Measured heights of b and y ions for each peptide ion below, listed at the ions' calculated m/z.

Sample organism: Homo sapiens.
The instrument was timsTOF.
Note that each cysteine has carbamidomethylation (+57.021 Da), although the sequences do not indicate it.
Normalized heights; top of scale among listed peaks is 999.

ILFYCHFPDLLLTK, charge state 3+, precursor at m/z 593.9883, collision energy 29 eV
[361.245, 462] y(3)|[473.784, 269] y(8) 2+
[474.329, 387] y(4)|[542.313, 337] y(9) 2+
[587.413, 204] y(5)|[597.276, 319] b(9) 2+
[622.329, 401] y(10) 2+|[702.440, 215] y(6)
[703.860, 337] y(11) 2+|[777.395, 999] y(12) 2+
[799.492, 272] y(7)|[833.937, 419] y(13) 2+
[834.397, 265] b(6)|[946.561, 326] y(8)
[981.465, 308] b(7)|[1083.620, 158] y(9)
[1193.545, 179] b(9)|[1306.629, 104] b(10)

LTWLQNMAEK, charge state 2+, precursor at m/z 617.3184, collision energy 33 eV
[276.155, 490] y(2)|[347.193, 175] y(3)
[401.218, 335] b(3)|[478.233, 719] y(4)
[514.302, 225] b(4)|[592.276, 310] y(5)
[642.361, 260] b(5)|[720.334, 999] y(6)
[756.404, 220] b(6)|[833.419, 919] y(7)
[887.444, 275] b(7)|[1019.498, 974] y(8)
[1087.524, 470] b(9)|[1120.546, 569] y(9)

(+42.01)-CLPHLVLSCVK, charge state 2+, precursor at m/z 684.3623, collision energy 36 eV
[413.185, 311] b(3)|[493.244, 600] y(4)
[550.244, 147] b(4)|[606.328, 732] y(5)
[663.328, 639] b(5)|[762.397, 393] b(6)
[955.539, 175] y(8)|[1052.592, 999] y(9)

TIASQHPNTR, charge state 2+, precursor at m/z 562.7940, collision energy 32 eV
[215.139, 67] b(2)|[276.167, 36] y(2)
[286.176, 82] b(3)|[373.208, 74] b(4)
[390.210, 41] y(3)|[487.262, 926] y(4)
[501.267, 11] b(5)|[624.321, 502] y(5)
[638.326, 234] b(6)|[735.378, 14] b(7)
[752.380, 214] y(6)|[839.412, 299] y(7)
[849.421, 7] b(8)|[910.449, 999] y(8)
[950.469, 20] b(9)|[1023.533, 18] y(9)

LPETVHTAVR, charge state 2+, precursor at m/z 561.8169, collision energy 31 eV
[274.187, 148] y(2)|[340.187, 257] b(3)
[345.224, 175] y(3)|[441.234, 103] b(4)
[446.272, 314] y(4)|[540.303, 107] b(5)
[583.331, 588] y(5)|[677.362, 162] b(6)
[682.399, 354] y(6)|[778.409, 192] b(7)
[783.447, 999] y(7)|[849.446, 84] b(8)
[912.490, 219] y(8)|[948.515, 177] b(9)
[1009.543, 394] y(9)

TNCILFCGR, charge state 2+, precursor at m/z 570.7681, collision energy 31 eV
[376.129, 999] b(3)|[392.171, 329] y(3)
[489.213, 267] b(4)|[539.240, 500] y(4)
[652.324, 602] y(5)|[749.365, 322] b(6)
[765.408, 383] y(6)|[909.396, 280] b(7)
[925.438, 500] y(7)